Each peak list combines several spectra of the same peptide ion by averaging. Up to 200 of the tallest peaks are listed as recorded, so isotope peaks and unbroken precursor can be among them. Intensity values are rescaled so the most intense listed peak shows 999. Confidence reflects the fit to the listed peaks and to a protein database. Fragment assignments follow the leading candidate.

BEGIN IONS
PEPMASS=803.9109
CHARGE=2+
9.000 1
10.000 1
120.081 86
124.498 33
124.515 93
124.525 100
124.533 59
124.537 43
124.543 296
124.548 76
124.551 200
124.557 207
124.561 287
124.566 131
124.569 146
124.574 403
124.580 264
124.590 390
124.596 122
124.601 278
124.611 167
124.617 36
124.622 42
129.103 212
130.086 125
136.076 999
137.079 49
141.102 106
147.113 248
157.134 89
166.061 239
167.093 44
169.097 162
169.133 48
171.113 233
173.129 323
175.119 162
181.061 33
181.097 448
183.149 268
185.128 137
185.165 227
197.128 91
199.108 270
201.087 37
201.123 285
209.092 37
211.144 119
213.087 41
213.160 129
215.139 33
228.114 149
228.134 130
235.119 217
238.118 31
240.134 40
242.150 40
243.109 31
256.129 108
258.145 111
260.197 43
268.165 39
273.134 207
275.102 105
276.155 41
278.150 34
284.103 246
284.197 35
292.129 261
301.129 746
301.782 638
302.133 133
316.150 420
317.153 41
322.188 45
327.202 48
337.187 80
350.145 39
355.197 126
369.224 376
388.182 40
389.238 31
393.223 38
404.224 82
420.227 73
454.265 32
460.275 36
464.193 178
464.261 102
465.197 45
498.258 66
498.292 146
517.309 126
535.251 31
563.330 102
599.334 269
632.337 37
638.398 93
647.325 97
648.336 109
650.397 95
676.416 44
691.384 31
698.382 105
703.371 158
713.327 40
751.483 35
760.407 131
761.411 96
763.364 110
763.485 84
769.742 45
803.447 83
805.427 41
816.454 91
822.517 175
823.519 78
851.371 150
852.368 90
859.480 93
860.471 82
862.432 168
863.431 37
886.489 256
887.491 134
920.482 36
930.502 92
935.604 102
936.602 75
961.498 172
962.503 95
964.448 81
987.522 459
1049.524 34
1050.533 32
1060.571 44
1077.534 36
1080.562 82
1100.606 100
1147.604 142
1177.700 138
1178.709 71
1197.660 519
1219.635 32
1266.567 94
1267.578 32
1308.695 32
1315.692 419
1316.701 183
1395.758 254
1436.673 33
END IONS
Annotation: y1 147.113, y2 260.197, y3 420.227, y4 535.251, y5 648.336, y6 763.364, y7 862.432, y8 961.498, y9 1060.571, y10 1147.604, y12 1315.692, b2 292.129, y1-18 129.103, y1-17 130.086, b2-17 275.102, immonium Y 136.076, immonium Y isotope 137.079, y7 isotope 863.431, y8 isotope 962.503, y12 isotope 1316.701
Call: YQPASVVVDLDC[Carbamidomethyl]LK
Estimated confidence: 0.99
Modifications: carbamidomethylation on C12
Formula: C71H115N17O23S
Matched intensity: 17%
Backbone bonds with an ion: 11 of 13
Protein: 3-dehydroquinate synthase (aroB, P07639)
Organism: Escherichia coli
Residues the ladder does not order: Y1-Q2, P3-A4

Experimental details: Sample organism: Escherichia coli. Fragmentation by HCD.